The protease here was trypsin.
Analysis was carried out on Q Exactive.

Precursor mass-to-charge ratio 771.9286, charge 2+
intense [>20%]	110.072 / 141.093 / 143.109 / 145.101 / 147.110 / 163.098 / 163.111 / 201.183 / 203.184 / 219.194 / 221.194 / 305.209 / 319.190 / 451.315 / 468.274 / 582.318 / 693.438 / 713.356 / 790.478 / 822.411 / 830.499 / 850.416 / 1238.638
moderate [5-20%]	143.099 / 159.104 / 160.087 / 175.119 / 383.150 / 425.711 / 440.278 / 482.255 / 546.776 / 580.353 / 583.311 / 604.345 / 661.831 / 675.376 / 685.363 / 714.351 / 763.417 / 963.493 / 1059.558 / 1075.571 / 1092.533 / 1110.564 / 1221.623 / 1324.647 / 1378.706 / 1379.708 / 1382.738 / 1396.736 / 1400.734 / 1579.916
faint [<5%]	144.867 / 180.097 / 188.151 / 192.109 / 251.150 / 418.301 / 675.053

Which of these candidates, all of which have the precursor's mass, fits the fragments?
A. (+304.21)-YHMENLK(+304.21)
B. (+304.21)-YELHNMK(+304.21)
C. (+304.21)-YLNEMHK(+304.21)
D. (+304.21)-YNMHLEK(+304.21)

D, peptide (+304.21)-YNMHLEK(+304.21).

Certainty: 0.99
Peaks accounted for: y1 at 451.315; y2 at 580.353; y3 at 693.438; y4 at 830.499; y6 at 1075.571; b1 at 468.274; b2 at 582.318; b3 at 713.356; b4 at 850.416; b4(2+) at 425.711; b5 at 963.493; b5(2+) at 482.255; b6 at 1092.533; b6(2+) at 546.776; a1 at 440.278; a3 at 685.363; precursor-17(2+) at 763.417; internal NMH at 383.150; imm H at 110.072; whole tag at 305.209